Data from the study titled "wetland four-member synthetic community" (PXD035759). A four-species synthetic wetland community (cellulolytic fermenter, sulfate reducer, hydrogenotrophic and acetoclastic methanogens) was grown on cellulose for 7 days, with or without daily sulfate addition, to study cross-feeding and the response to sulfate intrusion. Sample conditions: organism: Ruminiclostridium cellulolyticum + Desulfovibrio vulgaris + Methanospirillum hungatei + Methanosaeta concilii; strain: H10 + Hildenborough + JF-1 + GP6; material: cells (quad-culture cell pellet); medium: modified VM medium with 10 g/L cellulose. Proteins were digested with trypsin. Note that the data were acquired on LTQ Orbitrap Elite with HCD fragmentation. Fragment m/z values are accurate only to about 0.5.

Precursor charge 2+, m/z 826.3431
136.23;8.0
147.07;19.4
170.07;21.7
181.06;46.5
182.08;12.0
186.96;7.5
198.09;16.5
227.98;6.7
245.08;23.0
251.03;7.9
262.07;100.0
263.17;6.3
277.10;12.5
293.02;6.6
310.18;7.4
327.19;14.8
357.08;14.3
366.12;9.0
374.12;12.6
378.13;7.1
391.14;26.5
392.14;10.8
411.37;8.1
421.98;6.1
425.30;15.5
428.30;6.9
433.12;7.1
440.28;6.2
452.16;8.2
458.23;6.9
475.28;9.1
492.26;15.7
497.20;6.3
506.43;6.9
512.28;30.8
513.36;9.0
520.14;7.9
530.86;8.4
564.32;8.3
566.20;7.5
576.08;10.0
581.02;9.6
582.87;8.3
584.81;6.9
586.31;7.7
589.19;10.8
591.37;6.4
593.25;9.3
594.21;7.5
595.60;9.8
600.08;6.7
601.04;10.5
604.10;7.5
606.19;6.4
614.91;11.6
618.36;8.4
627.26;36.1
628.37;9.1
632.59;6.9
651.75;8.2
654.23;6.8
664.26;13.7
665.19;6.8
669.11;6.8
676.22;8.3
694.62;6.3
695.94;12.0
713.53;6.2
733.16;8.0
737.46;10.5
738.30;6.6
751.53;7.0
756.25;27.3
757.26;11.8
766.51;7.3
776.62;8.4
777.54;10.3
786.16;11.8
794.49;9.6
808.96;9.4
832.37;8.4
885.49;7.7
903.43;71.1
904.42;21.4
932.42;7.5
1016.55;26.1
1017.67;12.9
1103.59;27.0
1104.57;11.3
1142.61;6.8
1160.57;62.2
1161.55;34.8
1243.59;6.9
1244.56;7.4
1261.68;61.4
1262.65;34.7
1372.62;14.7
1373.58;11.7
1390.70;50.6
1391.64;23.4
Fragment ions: [(147.07, "y1+ +K"), (425.30, "y3+ +YD"), (512.28, "y4+ +S"), (627.26, "y5+ +D"), (756.25, "y6+ +E"), (903.43, "y7+ +F"), (452.16, "y7++"), (1016.55, "y8+ +I"), (1103.59, "y9+ +S"), (1160.57, "y10+ +G"), (581.02, "y10++"), (1261.68, "y11+ +T"), (1390.70, "y12+ +E"), (695.94, "y12++"), (391.14, "b3+ +NM(ox)E"), (492.26, "b4+ +T"), (885.49, "y7-H2O+"), (1142.61, "y10-H2O+"), (1243.59, "y11-H2O+"), (1244.56, "y11-NH3+"), (245.08, "b2-NH3+"), (374.12, "b3-NH3+"), (475.28, "b4-NH3+"), (618.36, "b6-H2O+"), (262.07, "b2+ or y2+"), (1372.62, "b12-H2O+ or y12-H2O+"), (136.23, "imm(Y)"), (513.36, "y4+ M+1"), (628.37, "y5+ M+1"), (757.26, "y6+ M+1"), (904.42, "y7+ M+1"), (1017.67, "y8+ M+1"), (1104.57, "y9+ M+1"), (1161.55, "y10+ M+1"), (1262.65, "y11+ M+1"), (1391.64, "y12+ M+1")]
Sequences that fit:
* NM(ox)ETGSIFEDSYDK - almost certain
PTMs: oxidation on M2; Formula: C69H102N16O29S; Monoisotopic mass: 1650.6719 Da; Precursor mass error: -0.2 ppm; Protein match: FAD-dependent pyridine nucleotide-disulphide oxidoreductase (Ccel_2483, B8I646); Location: 93-106; Taxon: Ruminiclostridium cellulolyticum; Observed mass: 1650.672 Da; Residues the ladder does not order: N1-M2, Y12-D13